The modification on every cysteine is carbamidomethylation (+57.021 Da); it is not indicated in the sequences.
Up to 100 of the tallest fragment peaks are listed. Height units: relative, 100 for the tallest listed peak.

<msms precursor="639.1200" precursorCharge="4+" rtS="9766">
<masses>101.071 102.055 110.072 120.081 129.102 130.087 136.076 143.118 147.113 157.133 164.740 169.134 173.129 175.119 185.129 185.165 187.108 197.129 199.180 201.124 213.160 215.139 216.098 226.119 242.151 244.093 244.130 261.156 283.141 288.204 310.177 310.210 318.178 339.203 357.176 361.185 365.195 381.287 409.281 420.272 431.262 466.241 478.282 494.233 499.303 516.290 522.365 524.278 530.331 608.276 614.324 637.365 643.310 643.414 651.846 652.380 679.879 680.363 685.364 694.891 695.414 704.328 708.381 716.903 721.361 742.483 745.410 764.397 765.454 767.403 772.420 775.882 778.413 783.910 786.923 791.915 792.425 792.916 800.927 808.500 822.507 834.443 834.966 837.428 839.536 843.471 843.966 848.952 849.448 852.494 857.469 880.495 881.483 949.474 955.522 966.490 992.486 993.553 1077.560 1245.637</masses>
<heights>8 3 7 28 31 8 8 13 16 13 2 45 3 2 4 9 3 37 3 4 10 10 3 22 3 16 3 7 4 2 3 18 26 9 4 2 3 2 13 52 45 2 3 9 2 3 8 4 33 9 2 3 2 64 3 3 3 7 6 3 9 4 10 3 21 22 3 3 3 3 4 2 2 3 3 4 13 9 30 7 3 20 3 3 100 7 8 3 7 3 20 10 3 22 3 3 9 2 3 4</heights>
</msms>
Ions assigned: y8 = 839.536; y6 = 643.414; y8++ = 420.272; y4 = 431.262; int. PV-CO = 169.134; int. PV = 197.129; y5 = 530.331; y1-H2O = 129.102; b14++ = 800.927; y3 = 318.178; b8 = 949.474; y7 = 742.483; int. PQ = 226.119; b6 = 721.361; b15++ = 857.469; b7 = 834.443; y1 = 147.113; b2 = 244.093; int. PVLV = 409.281; int. VL = 213.160; b12++ = 708.381; b5 = 608.276; int. VL-CO = 185.165; int. PQL = 339.203; b4 = 494.233; int. PVLVL = 522.365; immonium Q = 101.071; y1-NH3 = 130.087; y2 = 261.156; b15-NH3++ iso1 = 849.448; immonium H = 110.072; b3 = 357.176; b14-H2O++ = 791.915; b13++ = 772.420; int. QL = 242.151; int. LHN = 365.195; b11++ = 651.846; immonium E = 102.055; y2-NH3 = 244.130; b9 = 1077.560; b15-NH3++ = 848.952; y8-NH3 = 822.507; int. PQLQGI = 637.365; b17++ = 955.522; a2 = 216.098; b8-H2O++ = 466.241; b6++ = 361.185
Possible sequences:
1) NELHNLLDKPQLQGIPVLVLGNK selected as M+1: highly likely, 90%
PTMs: none | Formula: C115H194N32O33 | Bond coverage: 20 of 22

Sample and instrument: The sample was taken from Homo sapiens. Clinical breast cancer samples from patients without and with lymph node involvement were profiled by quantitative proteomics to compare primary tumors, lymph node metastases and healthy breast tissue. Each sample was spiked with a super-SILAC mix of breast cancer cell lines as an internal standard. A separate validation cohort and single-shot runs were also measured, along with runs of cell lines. Conditions of this sample: strain: MCF7; material: cell line. The peptides result from digestion with trypsin. Peptide fragmentation: HCD.